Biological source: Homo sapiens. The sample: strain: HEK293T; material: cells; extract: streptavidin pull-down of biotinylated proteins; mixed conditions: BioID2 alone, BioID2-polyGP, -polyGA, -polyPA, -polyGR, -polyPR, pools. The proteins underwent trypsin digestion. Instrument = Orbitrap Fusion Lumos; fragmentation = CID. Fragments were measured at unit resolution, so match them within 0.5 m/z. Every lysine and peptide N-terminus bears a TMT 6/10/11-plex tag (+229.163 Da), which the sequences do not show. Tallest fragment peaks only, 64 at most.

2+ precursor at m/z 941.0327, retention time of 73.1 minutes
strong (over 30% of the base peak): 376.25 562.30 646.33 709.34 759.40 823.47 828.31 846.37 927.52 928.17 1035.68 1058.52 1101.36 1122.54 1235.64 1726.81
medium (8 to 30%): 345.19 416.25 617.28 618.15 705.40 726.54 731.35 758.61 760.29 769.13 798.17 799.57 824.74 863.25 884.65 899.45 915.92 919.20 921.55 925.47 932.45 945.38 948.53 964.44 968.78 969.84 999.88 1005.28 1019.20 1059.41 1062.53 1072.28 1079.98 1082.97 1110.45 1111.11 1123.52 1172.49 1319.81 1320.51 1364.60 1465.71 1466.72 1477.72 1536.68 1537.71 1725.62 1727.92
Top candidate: DATEISVLNFWK (secure)
Monoisotopic mass: 1880.0449 Da; Backbone bonds with an ion: 11 of 11; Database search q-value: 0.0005; Protein: Rho GTPase-activating protein 21 (ARHGAP21, Q5T5U3); Taxon: Homo sapiens
Identified fragments:
m/z 376.25: y(1)
m/z 562.30: y(2)
m/z 709.34: y(3)
m/z 823.47: y(4)
m/z 1035.68: y(6)
m/z 1122.54: y(7)
m/z 1235.64: y(8)
m/z 1364.60: y(9)
m/z 1465.71: y(10)
m/z 1536.68: y(11)
m/z 769.13: y(11)^2
m/z 345.19: b(1)
m/z 416.25: b(2)
m/z 646.33: b(4)
m/z 759.40: b(5)
m/z 846.37: b(6)
m/z 945.38: b(7)
m/z 1058.52: b(8)
m/z 1172.49: b(9)
m/z 828.31: b(6)-18
m/z 927.52: b(7)-18
m/z 731.35: a(5)
m/z 1477.72: a(11)
m/z 760.29: b(5)+i
m/z 1059.41: b(8)+i
m/z 1123.52: y(7)+i
m/z 1466.72: y(10)+i
m/z 1537.71: y(11)+i